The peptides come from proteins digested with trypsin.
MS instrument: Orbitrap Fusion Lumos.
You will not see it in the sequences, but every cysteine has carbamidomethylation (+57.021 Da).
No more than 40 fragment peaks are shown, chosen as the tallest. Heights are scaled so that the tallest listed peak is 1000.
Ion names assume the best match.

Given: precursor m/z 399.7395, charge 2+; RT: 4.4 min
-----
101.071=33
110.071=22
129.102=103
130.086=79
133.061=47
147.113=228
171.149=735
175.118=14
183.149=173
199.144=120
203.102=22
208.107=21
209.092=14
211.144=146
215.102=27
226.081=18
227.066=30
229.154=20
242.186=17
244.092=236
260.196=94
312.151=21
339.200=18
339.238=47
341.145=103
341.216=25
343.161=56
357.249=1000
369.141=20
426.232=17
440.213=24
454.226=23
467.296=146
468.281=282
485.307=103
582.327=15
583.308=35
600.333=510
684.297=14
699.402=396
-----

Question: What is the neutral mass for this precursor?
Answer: 797.464 Da, calculated as (m/z − 1.00728) × 2.

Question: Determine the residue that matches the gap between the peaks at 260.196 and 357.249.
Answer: The spacing comes out at 97.053. That corresponds to proline (P), residue mass 97.053.

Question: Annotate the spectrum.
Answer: 147.113 [y1], 260.196 [y2], 357.249 [y3], 485.307 [y4], 600.333 [y5], 699.402 [y6], 199.144 [b2], 129.102 [y1-H2O], 130.086 [y1-NH3], 242.186 [y2-H2O], 339.238 [y3-H2O], 467.296 [y4-H2O], 468.281 [y4-NH3], 582.327 [y5-H2O], 583.308 [y5-NH3], 171.149 [a2], 183.149 [internal-PL-CO], 211.144 [internal-PL], 215.102 [internal-VD], 244.092 [internal-DQ], 339.200 [internal-QPL], 341.145 [internal-DQP], 343.161 [internal-VDQ], 440.213 [internal-VDQP], 454.226 [internal-DQPL], 101.071 [Imm-Q]

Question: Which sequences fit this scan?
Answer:
1. VVDQPLK (99%)

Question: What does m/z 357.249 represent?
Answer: The identity of the m/z 357.249 peak is y3: the last 3 residues (PLK), charge 1+.